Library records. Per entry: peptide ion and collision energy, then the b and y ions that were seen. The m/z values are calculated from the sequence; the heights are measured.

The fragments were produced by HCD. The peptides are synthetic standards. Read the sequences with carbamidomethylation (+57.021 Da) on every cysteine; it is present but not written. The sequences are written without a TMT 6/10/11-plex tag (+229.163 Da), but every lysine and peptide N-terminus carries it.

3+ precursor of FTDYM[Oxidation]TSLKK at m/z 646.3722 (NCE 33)
367.270|83 y2++
376.276|333 y1
377.239|354 b1
423.812|166 y3++
467.328|770 y4++
478.286|114 b2
517.852|208 y5++
591.370|73 y6++
593.313|999 b3
672.902|427 y7++
730.415|104 y8++
733.534|135 y2
756.377|135 b4
780.939|239 y9++
781.420|229 b9++
933.650|73 y4
1034.697|62 y5
1560.871|42 y9

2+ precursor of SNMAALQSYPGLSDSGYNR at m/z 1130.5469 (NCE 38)
175.119|240 y1
289.162|40 y2
317.202|180 b1
431.245|380 b2
452.225|50 y3
509.247|80 y4
562.286|440 b3
596.279|999 y5
633.323|609 b4
704.360|649 b5
711.306|40 y6
798.338|70 y7
817.444|380 b6
911.422|30 y8
945.503|240 b7
968.443|70 y9
1032.535|160 b8
1065.496|380 y10
1195.598|80 b9
1228.559|70 y11
1315.591|100 y12
1443.650|30 y13
1556.734|40 y14
1627.771|30 y15

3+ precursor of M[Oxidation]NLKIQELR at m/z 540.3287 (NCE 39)
175.119|999 y1
288.203|723 y2
377.206|23 b1
417.246|57 y3
481.299|253 b4++
491.249|46 b2
508.327|103 y6++
537.841|103 b5++
545.304|92 y4
564.869|103 y7++
601.870|69 b6++
621.890|425 y8++
658.388|115 y5
666.391|126 b7++
722.934|34 b8++
1015.646|11 y6

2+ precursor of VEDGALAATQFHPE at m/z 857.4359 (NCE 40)
148.060|20 y1
245.113|639 y2
329.239|190 b1
382.172|110 y3
458.281|160 b2
573.308|509 b3
630.330|170 b4
701.367|999 b5
758.347|20 y6
814.451|839 b6
885.488|569 b7
956.525|350 b8
1057.573|160 b9
1185.631|140 b10
1332.700|50 b11